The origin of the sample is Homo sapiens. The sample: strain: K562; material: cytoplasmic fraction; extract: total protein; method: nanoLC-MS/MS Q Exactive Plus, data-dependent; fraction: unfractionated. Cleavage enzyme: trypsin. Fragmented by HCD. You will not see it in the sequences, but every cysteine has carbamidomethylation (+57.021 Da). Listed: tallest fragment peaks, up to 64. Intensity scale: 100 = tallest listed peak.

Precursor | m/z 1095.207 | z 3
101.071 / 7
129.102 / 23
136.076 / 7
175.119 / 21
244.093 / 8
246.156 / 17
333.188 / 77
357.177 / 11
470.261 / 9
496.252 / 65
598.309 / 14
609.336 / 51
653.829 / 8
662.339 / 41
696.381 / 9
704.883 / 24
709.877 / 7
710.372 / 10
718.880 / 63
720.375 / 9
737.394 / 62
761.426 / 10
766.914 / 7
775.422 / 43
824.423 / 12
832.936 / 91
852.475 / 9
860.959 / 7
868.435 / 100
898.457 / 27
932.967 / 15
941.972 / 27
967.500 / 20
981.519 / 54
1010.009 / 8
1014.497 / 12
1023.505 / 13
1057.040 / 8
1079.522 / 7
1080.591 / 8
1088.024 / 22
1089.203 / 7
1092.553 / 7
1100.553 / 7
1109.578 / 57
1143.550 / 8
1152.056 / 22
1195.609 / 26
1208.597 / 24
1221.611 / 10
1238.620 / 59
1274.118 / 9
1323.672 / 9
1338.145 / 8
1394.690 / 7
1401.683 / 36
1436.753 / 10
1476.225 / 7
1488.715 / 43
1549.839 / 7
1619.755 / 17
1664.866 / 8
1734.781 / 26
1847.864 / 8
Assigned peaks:
| m/z | ion |
|---|---|
| 175.119 | y1 |
| 246.156 | y2 |
| 333.188 | y3 |
| 496.252 | y4 |
| 609.336 | y5 |
| 737.394 | y6 |
| 868.435 | y7 |
| 981.519 | y8 |
| 1109.578 | y9 |
| 1238.620 | y10 |
| 1401.683 | y11 |
| 1488.715 | y12 |
| 1619.755 | y13 |
| 1734.781 | y14 |
| 1847.864 | y15 |
| 696.381 | b5 |
| 852.475 | b7 |
| 967.500 | b8 |
| 1080.591 | b9 |
| 1195.609 | b10 |
| 598.309 | b10^2+ |
| 1323.672 | b11 |
| 662.339 | b11^2+ |
| 1436.753 | b12 |
| 718.880 | b12^2+ |
| 1549.839 | b13 |
| 775.422 | b13^2+ |
| 1664.866 | b14 |
| 832.936 | b14^2+ |
| 898.457 | b15^2+ |
| 941.972 | b16^2+ |
| 1023.505 | b17^2+ |
| 1088.024 | b18^2+ |
| 1152.056 | b19^2+ |
| 1208.597 | b20^2+ |
| 1274.118 | b21^2+ |
| 1338.145 | b22^2+ |
| 1394.690 | b23^2+ |
| 1476.225 | b24^2+ |
| 1092.553 | y9-NH3 |
| 653.829 | b11-NH3^2+ |
| 709.877 | b12-H2O^2+ |
| 710.372 | b12-NH3^2+ |
| 766.914 | b13-NH3^2+ |
| 824.423 | b14-NH3^2+ |
| 932.967 | b16-H2O^2+ |
| 1014.497 | b17-H2O^2+ |
| 1143.550 | b19-NH3^2+ |
| 1089.203 | precursor-H2O^3+ |
| 244.093 | internal DQ |
| 357.177 | internal LDQ |
| 470.261 | internal LDQL |
| 101.071 | imm. Q |
| 136.076 | imm. Y |
ID: KFTYRGVDLDQLLDMSYEQLMQLYSAR (0.99)
Modified residues: none | Protein: Small ribosomal subunit protein uS19 (RPS15, P62841) | Location: 14-40 | Organism: Homo sapiens | Precursor neutral mass: 3282.599 Da | Order taken from the database: K1-R5, G6-V7